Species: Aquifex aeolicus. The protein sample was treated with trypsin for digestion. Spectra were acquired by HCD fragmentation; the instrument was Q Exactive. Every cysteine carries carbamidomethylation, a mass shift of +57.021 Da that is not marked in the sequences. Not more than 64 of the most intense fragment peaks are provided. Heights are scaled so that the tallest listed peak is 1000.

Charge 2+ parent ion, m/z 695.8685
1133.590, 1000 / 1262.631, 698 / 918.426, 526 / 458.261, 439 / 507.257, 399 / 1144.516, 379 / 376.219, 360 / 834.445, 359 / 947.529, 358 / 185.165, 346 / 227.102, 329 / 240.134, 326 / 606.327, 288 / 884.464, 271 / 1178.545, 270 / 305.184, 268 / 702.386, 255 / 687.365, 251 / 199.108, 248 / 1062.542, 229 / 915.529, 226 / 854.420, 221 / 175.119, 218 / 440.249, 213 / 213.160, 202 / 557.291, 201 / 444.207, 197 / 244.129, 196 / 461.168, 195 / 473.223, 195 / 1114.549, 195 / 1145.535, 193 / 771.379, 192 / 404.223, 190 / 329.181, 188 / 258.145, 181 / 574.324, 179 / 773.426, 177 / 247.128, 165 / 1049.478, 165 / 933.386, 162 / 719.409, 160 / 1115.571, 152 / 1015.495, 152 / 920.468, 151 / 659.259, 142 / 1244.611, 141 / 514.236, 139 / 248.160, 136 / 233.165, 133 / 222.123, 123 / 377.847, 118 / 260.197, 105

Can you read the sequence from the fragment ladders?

For the precursor at m/z 695.8685 in charge state 2+, the neutral mass is 1389.722 Da.

y series, reading in from the C-terminus, initial value water plus a proton (19.018):
y2 248.160: +229.142 = a gap that fits K + T (order open)
y3 305.184: +57.024 = G
y4 376.219: +71.035 = A
y5 507.257: +131.038 = M
y6 606.327: +99.070 = V
y7 719.409: +113.082 = L/I
y8 834.445: +115.036 = D
y9 947.529: +113.084 = L/I
y10 1062.542: +115.013 = D
y11 1133.590: +71.048 = A
y12 1262.631: +129.041 = E
Step from the last y ion to MH+: 128.10 = K

In the b series, reading runs from the N-terminus and begins at a proton (1.007):
b2 258.145: +257.138 = a gap that fits E + K, or R + T (order open)
b3 329.181: +71.036 = A
b4 444.207: +115.026 = D
b5 557.291: +113.084 = L/I
b ion 884.464: +327.173 = a gap that this step does not resolve
b ion 1015.495: +131.031 = M
b ion 1244.611: +229.116 = a gap that fits Q + T (order open)
Delta (MH+ - H2O - last b): 128.11 = K

Joining the ladders at b 1244.611 and y 248.160: 101.03 = T

The assignment is KEADLDIVMAGTK, and calculation gives its mass as 1389.717 Da. Telling L from I takes more than these masses.

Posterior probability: 0.99
Annotated peaks:
* 248.160 = y_2
* 305.184 = y_3
* 376.219 = y_4
* 507.257 = y_5
* 606.327 = y_6
* 719.409 = y_7
* 834.445 = y_8
* 947.529 = y_9
* 1062.542 = y_10
* 1133.590 = y_11
* 1262.631 = y_12
* 258.145 = b_2
* 329.181 = b_3
* 444.207 = b_4
* 557.291 = b_5
* 884.464 = b_8
* 1015.495 = b_9
* 1244.611 = b_12
* 702.386 = y_7-NH3
* 1115.571 = y_11-H2O
* 240.134 = b_2-H2O
* 687.365 = precursor-NH3 2+
* 185.165 = IV-CO internal
* 213.160 = IV internal
Probably co-isolated: KDITPTDM[Oxidation]PELD [z=2] - b_2 244.129, y_2 247.128, b_4 458.261, y_4 473.223, b_8 918.426, y_8 933.386, b_10 1144.516